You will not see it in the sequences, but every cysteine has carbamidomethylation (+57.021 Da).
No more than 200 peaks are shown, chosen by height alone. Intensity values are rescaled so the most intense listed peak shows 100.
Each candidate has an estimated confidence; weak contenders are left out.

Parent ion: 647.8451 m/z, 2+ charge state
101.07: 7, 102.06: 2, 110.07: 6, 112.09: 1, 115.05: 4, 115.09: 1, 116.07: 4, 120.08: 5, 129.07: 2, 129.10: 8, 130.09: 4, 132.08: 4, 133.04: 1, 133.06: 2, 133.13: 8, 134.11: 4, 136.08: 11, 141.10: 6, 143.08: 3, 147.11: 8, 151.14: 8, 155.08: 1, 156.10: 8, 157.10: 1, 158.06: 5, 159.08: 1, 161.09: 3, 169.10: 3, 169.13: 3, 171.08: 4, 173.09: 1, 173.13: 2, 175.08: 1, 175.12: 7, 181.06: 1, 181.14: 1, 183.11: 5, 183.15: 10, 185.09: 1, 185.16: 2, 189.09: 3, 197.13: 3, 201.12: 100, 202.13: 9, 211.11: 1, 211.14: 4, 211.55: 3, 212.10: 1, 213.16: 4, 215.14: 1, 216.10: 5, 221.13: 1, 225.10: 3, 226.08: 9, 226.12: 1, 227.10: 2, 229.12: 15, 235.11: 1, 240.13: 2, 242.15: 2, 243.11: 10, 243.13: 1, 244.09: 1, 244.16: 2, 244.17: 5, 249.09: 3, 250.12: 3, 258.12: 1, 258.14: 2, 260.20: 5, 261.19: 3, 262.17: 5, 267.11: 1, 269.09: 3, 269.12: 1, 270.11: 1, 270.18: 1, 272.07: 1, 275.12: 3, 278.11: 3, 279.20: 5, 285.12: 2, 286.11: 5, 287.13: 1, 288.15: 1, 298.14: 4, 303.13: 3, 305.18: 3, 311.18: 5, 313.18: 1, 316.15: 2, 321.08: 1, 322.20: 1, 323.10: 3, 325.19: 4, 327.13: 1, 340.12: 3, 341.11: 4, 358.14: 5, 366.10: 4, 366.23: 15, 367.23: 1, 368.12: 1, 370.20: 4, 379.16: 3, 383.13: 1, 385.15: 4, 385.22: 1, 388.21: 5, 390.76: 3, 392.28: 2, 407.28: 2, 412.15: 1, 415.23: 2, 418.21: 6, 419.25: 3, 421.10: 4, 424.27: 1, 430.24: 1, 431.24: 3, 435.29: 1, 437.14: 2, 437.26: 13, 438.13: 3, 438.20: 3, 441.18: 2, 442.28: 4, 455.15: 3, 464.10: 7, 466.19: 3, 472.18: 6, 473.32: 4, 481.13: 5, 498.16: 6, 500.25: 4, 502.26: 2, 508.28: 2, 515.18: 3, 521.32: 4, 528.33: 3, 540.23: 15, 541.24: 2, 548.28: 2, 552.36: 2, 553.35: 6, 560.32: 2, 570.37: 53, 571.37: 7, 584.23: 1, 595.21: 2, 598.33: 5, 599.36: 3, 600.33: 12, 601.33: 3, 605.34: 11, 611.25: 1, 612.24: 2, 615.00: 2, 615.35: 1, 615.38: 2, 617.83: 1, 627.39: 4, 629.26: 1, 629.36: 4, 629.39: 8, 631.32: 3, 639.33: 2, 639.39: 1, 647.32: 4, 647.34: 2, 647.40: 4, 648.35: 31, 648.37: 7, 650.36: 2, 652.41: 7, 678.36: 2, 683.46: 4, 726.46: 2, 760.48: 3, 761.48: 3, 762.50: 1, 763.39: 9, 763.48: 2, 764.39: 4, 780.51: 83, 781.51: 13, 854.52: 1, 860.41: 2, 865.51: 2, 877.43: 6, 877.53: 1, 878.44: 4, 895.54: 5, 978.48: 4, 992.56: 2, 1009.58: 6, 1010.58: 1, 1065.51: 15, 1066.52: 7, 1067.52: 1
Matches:
1. [+43.0058]-NQNDPLPGRIK [99%]
Modified residues: carbamylation on the N-terminus | Formula: C54H91N19O18 | Mass error: -2.5 ppm | Intensity explained: 28% | Backbone bonds with an ion: 9 of 10 | Protein: Cold shock domain-containing protein E1 (CSDE1, O75534) | Species: Homo sapiens | Neutral mass: 1293.676 Da
Ions assigned: 780.51 = y7, 570.37 = y5, 781.51 = y7 iso1, 129.10 = y1-H2O, 147.11 = y1, 101.07 = Imm-Q, 571.37 = y5 iso1, 1009.58 = y9, 553.35 = y5-NH3, 498.16 = b4-NH3, 895.54 = y8, 260.20 = y2, 358.14 = internal QND, 158.06 = b1, 311.18 = internal PGR, 286.11 = b2, 473.32 = y4, 521.32 = internal PLPGR, 683.46 = y6, 130.09 = y1-NH3, 269.09 = b2-NH3, 390.76 = y7(2+), 515.18 = b4, 612.24 = b5, 595.21 = b5-NH3, 763.48 = y7-NH3, 992.56 = y9-NH3, 639.33 = precursor-NH3(2+), 560.32 = y10-H2O(2+), 327.13 = internal NDP, 383.13 = b3-NH3, 877.53 = y8-H2O, 258.12 = a2, 1010.58 = y9 iso1, 424.27 = internal LPGR, 112.09 = Imm-R-NH3

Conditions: Material from Homo sapiens was analysed. Protease: trypsin. These are HCD spectra.